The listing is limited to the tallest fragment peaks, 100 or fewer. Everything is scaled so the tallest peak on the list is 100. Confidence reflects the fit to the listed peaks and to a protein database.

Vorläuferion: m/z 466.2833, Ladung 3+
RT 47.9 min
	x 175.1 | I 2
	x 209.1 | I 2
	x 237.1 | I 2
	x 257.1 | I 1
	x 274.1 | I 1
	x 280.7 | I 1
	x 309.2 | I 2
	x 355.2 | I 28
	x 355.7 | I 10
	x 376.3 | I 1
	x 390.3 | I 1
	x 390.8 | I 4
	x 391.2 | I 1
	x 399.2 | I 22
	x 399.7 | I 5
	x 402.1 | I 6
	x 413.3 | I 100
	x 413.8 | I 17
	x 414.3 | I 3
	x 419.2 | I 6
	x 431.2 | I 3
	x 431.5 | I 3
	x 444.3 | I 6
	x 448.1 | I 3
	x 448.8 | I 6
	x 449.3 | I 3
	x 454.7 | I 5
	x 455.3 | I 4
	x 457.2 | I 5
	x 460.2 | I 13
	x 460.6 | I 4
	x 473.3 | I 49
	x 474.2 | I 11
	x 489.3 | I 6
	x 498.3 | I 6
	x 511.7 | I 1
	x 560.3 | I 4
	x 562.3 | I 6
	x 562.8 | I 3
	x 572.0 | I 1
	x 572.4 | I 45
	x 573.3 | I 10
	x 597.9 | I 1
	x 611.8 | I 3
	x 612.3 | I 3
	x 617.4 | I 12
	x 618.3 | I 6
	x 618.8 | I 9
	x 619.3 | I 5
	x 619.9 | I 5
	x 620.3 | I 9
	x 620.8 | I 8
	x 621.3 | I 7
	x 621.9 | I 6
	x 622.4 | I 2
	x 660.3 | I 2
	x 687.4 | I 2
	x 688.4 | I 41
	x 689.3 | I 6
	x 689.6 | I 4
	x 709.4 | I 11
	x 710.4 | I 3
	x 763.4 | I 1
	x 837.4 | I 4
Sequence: (+304.21)-ALAGAHVAQVR
Confidence: 0.99
Modifications: a TMTpro tag on the N-terminus | Formula: C55[13C]7H106N18[15N]2O16 | Monoisotopic mass: 1395.8271 Da | Precursor mass error: +0.7 ppm | Share of listed intensity explained: 67% | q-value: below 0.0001 | Source protein: Uncharacterized protein (KY5_6373, A0A291QI48) | Order not fixed by the main ion series: V10-R11
Ions assigned:
mz,ion
413.3,b6++
473.3,y4
572.4,y5
688.4,b5
355.2,y6++
460.2,precursor-H2O+++
617.4,b4
709.4,y6
474.2,y4 13C
573.3,y5 13C
689.3,b5 13C
419.2,y8++
498.3,b8++
562.3,b9++
489.3,b2
618.3,b4 13C
454.7,y9++
390.8,y7++
560.3,b3
837.4,y8
710.4,y6 13C
376.3,b1

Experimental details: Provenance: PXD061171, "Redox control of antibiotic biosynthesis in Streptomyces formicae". Derived from Streptomyces formicae. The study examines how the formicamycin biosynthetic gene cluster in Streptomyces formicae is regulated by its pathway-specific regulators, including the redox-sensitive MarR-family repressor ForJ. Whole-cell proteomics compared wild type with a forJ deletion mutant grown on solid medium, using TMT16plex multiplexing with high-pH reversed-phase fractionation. The sample: material: whole-cell biomass; medium: SFM agar; time: 5 days growth. Digestion protease: trypsin. Setup: Orbitrap Eclipse, CID. Fragment masses are of low resolution, good to about 0.5 m/z.